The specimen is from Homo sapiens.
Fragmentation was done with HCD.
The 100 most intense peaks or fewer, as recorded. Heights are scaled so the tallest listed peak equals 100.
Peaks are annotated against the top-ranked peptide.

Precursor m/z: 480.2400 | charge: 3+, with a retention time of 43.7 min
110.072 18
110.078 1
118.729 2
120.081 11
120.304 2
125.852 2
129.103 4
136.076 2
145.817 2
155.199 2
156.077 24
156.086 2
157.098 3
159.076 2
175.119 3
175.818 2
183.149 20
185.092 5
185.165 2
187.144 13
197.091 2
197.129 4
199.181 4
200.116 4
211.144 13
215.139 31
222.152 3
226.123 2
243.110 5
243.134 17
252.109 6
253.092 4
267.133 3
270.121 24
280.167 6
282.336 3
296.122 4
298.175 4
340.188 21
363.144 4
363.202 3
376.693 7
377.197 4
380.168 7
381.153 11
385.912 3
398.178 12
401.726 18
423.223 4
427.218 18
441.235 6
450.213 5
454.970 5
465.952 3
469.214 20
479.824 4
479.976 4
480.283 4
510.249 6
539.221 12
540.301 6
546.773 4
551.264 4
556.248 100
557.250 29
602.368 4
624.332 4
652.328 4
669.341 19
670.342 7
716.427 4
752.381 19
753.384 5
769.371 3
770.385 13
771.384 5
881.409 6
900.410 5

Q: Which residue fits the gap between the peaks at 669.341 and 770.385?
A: Here the gap is 101.044, a match for threonine (T) with its residue mass of 101.048.

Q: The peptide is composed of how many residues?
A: 13 residues long.

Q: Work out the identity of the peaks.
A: 110.07 = imm H; 156.08 = y1; 157.10 = int SP-CO; 159.08 = int SA; 183.15 = int PL-CO; 185.09 = int SP; 211.14 = int PL; 215.14 = a2; 243.11 = int QN; 243.13 = b2; 252.11 = y2-H2O; 253.09 = y2-NH3; 270.12 = y2; 280.17 = int SPL-H2O; 298.18 = int SPL; 340.19 = int PLE; 380.17 = y3-H2O; 381.15 = y3-NH3; 398.18 = y3; 427.22 = b4; 441.24 = int PLET; 450.21 = y8^2; 469.21 = y4; 539.22 = y5-NH3; 540.30 = b5; 546.77 = y10-NH3^2; 556.25 = y5; 557.25 = y5 iso1; 669.34 = b6; 670.34 = b6 iso1; 752.38 = b7-H2O; 753.38 = b7-H2O iso1; 770.39 = b7; 771.38 = b7 iso1; 881.41 = y8-H2O

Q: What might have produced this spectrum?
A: IESPLETLSAQNH (good)

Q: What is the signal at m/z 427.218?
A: The identity of the m/z 427.218 peak is b4: the first 4 residues (IESP), charge 1+.